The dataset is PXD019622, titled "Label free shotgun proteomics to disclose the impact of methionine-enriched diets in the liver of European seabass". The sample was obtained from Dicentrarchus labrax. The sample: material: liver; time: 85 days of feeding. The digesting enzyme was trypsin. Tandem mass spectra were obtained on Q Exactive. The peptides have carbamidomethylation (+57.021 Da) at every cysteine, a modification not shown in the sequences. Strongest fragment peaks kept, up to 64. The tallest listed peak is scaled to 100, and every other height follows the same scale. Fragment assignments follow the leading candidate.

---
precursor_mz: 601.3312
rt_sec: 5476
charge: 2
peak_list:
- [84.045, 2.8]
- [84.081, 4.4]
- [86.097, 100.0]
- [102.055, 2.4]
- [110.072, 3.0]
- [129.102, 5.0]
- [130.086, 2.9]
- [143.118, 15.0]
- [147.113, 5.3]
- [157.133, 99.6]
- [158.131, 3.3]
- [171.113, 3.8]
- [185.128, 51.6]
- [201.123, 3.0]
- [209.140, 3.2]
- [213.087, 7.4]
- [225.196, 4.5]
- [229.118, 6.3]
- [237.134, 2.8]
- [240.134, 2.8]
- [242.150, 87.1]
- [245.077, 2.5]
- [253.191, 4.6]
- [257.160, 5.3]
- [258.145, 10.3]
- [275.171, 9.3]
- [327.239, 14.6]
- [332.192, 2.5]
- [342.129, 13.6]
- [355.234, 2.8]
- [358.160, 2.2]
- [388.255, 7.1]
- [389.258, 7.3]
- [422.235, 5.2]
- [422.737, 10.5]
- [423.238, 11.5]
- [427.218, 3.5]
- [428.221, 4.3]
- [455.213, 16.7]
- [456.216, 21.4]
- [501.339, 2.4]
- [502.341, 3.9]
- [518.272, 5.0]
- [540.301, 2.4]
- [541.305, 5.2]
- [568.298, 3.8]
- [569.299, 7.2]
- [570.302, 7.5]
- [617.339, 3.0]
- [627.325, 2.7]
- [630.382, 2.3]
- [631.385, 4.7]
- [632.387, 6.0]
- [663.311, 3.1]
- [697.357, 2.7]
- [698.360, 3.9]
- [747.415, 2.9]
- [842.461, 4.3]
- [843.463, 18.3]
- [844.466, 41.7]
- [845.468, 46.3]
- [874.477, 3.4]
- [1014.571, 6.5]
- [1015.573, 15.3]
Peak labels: 147.11 -> y1 +K, 275.17 -> y2 +Q, 332.19 -> y3 +G, 518.27 -> y4 +W, 617.34 -> y5 +V, 874.48 -> y8 +SAV, 229.12 -> b2 +ID, 129.10 -> y1-H2O, 130.09 -> y1-NH3, 257.16 -> y2-H2O, 258.15 -> y2-NH3, 201.12 -> a2, 84.05 -> imm. Q-NH3, 84.08 -> imm. K-NH3, 86.10 -> imm. L/I
Plausible peptides:
1) IDVSAVVWGQK, probability 0.40
2) IDVSAVVWQGK, probability 0.35
3) other, probability 0.25
These differ by one swap of neighbours.